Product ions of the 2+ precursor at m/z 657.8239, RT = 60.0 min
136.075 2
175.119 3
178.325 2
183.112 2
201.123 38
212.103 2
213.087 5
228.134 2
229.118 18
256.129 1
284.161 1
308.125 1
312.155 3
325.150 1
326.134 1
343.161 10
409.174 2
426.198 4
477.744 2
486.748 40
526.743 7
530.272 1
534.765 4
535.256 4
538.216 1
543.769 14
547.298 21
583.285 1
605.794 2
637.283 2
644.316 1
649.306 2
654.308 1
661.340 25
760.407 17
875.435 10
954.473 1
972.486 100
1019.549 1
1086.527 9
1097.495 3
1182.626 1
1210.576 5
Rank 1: DLNPDVNPFQR
Match probability: 99%
Formula: C57H87N17O19; Calculated mass: 1313.6364 Da; Precursor error: -2.4 ppm; Matched intensity: 92%; Precursor neutral mass: 1313.633 Da
Labelled peaks: 175.119: y1 | 547.298: y4 | 661.340: y5 | 760.407: y6 | 875.435: y7 | 972.486: y8 | 486.748: y8(2+) | 1086.527: y9 | 543.769: y9(2+) | 229.118: b2 | 343.161: b3 | 654.308: b6 | 530.272: y4-NH3 | 644.316: y5-NH3 | 954.473: y8-H2O | 477.744: y8-H2O(2+) | 534.765: y9-H2O(2+) | 535.256: y9-NH3(2+) | 325.150: b3-H2O | 326.134: b3-NH3 | 538.216: b5-NH3 | 637.283: b6-NH3 | 201.123: a2 | 649.306: precursor-NH3(2+) | 212.103: int NP | 213.087: int PD | 228.134: int LN | 312.155: int PDV | 426.198: int NPDV

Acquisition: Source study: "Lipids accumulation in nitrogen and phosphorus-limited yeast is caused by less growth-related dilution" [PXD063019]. Species in the dataset: Yarrowia lipolytica and Rhodotorula toruloides. The sample: strain: IFO0880; material: cells; method: label-free data-dependent acquisition, Orbitrap Fusion Lumos. Proteins were digested with trypsin. Fragmentation | HCD.